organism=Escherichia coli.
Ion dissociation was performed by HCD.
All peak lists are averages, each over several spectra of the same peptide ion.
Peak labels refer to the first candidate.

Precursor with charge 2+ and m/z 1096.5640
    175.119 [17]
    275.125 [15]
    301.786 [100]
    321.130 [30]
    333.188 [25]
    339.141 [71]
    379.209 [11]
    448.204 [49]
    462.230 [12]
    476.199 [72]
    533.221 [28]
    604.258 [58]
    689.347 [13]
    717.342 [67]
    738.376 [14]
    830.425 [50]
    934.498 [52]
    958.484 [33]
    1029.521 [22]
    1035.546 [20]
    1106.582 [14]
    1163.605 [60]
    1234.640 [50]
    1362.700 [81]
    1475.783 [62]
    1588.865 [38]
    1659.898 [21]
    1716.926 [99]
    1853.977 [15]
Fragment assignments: y(1) +R 175.12, y(3) +AS 333.19, y(4) +E 462.23, y(6) +YL 738.38, y(8) +PV 934.50, y(9) +T 1035.55, y(10) +A 1106.58, y(11) +G 1163.61, y(12) +A 1234.64, y(13) +Q 1362.70, y(14) +I 1475.78, y(15) +L 1588.87, y(16) +A 1659.90, y(17) +G 1716.93, y(18) +H 1853.98, b(3) +SNH 339.14, b(4) +H 476.20, b(5) +G 533.22, b(6) +A 604.26, b(7) +L 717.34, b(8) +I 830.43, b(9) +Q 958.48, b(10) +A 1029.52, b(3)-H2O 321.13, a(4) 448.20, a(7) 689.35, internal HH 275.13, internal HGAL 379.21
Peptide candidates:
  SNHHGALIQAGATPVYLEASR	0.99
Modified residues: none | Calculated monoisotopic mass: 2191.1134 Da | Intensity explained: 92% | Bond coverage: 15 of 20